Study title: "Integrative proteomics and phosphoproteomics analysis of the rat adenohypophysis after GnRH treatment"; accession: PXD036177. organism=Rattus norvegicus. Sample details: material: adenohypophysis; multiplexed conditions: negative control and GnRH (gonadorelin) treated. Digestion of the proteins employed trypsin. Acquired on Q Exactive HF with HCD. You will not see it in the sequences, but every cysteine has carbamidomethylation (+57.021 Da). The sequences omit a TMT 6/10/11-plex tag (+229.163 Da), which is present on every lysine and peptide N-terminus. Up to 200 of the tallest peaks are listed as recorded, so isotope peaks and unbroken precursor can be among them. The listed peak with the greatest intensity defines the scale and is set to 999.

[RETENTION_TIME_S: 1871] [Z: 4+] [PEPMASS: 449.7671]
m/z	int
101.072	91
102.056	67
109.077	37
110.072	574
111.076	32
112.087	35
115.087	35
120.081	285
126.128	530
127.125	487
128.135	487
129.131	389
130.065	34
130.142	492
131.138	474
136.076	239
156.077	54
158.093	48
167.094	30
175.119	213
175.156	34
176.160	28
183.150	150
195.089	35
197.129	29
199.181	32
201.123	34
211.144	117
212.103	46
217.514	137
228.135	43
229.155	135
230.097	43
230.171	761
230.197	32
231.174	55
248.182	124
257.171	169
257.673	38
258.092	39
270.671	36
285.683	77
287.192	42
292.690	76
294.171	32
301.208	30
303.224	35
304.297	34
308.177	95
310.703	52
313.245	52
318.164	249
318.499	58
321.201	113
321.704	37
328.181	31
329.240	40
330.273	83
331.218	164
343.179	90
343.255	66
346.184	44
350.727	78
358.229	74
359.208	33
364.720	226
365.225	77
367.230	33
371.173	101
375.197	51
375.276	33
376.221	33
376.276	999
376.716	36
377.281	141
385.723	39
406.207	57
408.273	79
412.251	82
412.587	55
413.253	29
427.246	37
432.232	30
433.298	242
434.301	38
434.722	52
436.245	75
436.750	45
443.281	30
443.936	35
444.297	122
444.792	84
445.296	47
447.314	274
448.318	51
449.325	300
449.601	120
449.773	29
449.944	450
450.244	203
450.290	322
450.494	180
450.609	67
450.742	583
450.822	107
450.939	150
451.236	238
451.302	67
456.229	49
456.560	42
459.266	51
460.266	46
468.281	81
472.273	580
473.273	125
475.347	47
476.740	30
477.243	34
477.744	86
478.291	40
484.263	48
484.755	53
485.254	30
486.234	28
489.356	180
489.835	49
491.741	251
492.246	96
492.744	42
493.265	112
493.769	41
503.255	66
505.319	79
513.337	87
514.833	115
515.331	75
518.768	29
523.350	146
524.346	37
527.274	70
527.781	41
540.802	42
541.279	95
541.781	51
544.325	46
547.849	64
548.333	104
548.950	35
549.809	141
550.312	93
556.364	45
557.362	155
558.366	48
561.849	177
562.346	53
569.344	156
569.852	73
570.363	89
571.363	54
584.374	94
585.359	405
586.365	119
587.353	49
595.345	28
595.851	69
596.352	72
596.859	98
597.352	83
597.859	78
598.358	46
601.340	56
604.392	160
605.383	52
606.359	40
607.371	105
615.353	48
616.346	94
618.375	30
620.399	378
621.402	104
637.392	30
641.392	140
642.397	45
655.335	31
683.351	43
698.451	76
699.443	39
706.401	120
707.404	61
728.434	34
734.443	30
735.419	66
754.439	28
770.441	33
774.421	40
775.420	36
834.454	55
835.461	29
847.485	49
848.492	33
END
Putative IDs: {"AGNILLNTEGHAK": "99%"}
Formula: C73[13C]8H136N20[15N]2O23
Monoisotopic mass: 1795.0358 Da
Error: +2.0 ppm
Share of listed intensity explained: 40%
Backbone bonds with an ion: 12 of 12
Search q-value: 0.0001
Precursor neutral mass: 1795.039 Da
Order taken from the database: none
Assignments: [(376.28, "y1 +K"), (447.31, "y2 +A"), (584.37, "y3 +H"), (292.69, "y3++"), (641.39, "y4 +G"), (321.20, "y4++"), (770.44, "y5 +E"), (385.72, "y5++"), (436.25, "y6++ +T"), (493.27, "y7++ +N"), (549.81, "y8++ +L"), (606.36, "y9++ +L"), (301.21, "b1 +A"), (358.23, "b2 +G"), (472.27, "b3 +N"), (585.36, "b4 +I"), (376.72, "y5-H2O++"), (427.25, "y6-H2O++"), (484.26, "y7-H2O++"), (484.76, "y7-NH3++"), (540.80, "y8-H2O++"), (597.35, "y9-H2O++"), (557.36, "a4"), (102.06, "imm(E)"), (110.07, "imm(H)"), (230.17, "cleaved tag"), (126.13, "reporter"), (127.13, "reporter"), (128.14, "reporter"), (129.13, "reporter"), (130.14, "reporter"), (131.14, "reporter"), (111.08, "imm(H) iso1"), (231.17, "cleaved tag iso1"), (321.70, "y4++ iso1"), (377.28, "y1 iso1"), (436.75, "y6++ iso1"), (448.32, "y2 iso1"), (473.27, "b3 iso1"), (485.25, "y7-NH3++ iso1"), (493.77, "y7++ iso1"), (550.31, "y8++ iso1"), (558.37, "a4 iso1"), (586.37, "b4 iso1"), (597.86, "y9-H2O++ iso1"), (598.36, "y9-H2O++ iso2"), (642.40, "y4 iso1")]